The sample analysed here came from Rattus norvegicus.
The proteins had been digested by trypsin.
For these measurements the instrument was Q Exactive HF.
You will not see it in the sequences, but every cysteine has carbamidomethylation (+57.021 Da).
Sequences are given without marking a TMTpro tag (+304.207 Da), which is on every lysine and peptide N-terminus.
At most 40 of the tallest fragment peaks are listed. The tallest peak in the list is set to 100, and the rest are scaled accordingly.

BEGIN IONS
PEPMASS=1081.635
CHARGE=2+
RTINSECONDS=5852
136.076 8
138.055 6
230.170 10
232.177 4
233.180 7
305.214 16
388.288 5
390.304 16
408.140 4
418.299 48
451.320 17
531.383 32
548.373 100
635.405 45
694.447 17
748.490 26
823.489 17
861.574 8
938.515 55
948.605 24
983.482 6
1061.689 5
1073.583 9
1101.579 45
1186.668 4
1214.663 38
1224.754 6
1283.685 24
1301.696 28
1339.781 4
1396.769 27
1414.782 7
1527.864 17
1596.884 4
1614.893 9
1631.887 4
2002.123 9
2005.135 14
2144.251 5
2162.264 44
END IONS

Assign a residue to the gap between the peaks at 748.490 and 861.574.
The match is leucine or isoleucine (L/I): gap 113.084, residue mass 113.084.

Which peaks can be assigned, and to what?
451.320 = y1 +K, 548.373 = y2 +P, 635.405 = y3 +S, 748.490 = y4 +L, 861.574 = y5 +I, 948.605 = y6 +S, 1061.689 = y7 +I, 1224.754 = y8 +Y, 1339.781 = y9 +D, 1631.887 = y11 +YE, 418.299 = b1 +I, 531.383 = b2 +I, 694.447 = b3 +Y, 823.489 = b4 +E, 938.515 = b5 +D, 1101.579 = b6 +Y, 1214.663 = b7 +I, 1301.696 = b8 +S, 1414.782 = b9 +I, 1527.864 = b10 +L, 1614.893 = b11 +S, 1283.685 = b8-H2O, 1396.769 = b9-H2O, 1596.884 = b11-H2O, 390.304 = a1, 1073.583 = a6, 1186.668 = a7, 2162.264 = p, 408.140 = int. YED, 136.076 = imm Y, 305.214 = whole tag

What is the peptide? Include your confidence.
IIYEDYISILSPK (confidence 99%)

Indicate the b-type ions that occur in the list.
b1, b2, b3, b4, b5, b6, b7, b8, b9, b10 and b11.

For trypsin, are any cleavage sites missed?
No.

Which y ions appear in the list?
y1, y2, y3, y4, y5, y6, y7, y8, y9 and y11.